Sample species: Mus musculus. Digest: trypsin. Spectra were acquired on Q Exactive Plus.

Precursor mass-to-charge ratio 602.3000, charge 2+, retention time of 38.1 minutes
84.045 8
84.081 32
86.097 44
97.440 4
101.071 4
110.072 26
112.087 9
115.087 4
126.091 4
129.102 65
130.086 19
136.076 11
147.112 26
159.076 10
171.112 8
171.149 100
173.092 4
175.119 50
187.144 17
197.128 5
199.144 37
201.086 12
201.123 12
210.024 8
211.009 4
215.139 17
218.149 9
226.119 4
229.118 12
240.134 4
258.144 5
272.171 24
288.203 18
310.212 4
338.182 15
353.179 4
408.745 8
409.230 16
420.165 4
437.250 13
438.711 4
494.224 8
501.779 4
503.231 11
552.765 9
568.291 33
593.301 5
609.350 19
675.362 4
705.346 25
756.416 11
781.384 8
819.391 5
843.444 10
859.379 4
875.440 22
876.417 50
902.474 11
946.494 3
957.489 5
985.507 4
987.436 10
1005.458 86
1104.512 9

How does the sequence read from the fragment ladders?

The precursor at m/z 602.3000, charge 2+, has a neutral mass of 1202.585 Da.

y ions, from the C-terminus, starting at water plus a proton (19.018):
y1 175.119: +156.101 = R
y2 338.182: +163.063 = Y
y3 437.250: +99.068 = V
y4 568.291: +131.041 = M
y5 705.346: +137.055 = H
y6 819.391: +114.045 = N
y7 876.417: +57.026 = G
y8 1005.458: +129.041 = E
Delta (MH+ - last y): 198.13 = possibly V + V

Reading, N- to C-terminus: <gap 198.13>EGNHMVYR (unresolved stretches are given as masses).

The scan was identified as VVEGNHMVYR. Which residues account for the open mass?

198.13 = VV (calculated 198.137)
Whole peptide: calculated 1202.587 Da, measured 1202.585.

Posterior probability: 0.99
Assignments: 84.05 (imm. E-H2O), 110.07 (imm. H), 112.09 (imm. R-NH3), 136.08 (imm. Y), 171.15 (a2), 175.12 (y1), 199.14 (b2), 201.12 (int. VE-CO), 229.12 (int. VE), 338.18 (y2), 353.18 (y5 2+), 437.25 (y3), 438.71 (y7 2+), 494.22 (y8-H2O 2+), 503.23 (y8 2+), 552.77 (y9 2+), 568.29 (y4), 705.35 (y5), 819.39 (y6), 859.38 (y7-NH3), 876.42 (y7), 987.44 (y8-H2O), 1005.46 (y8)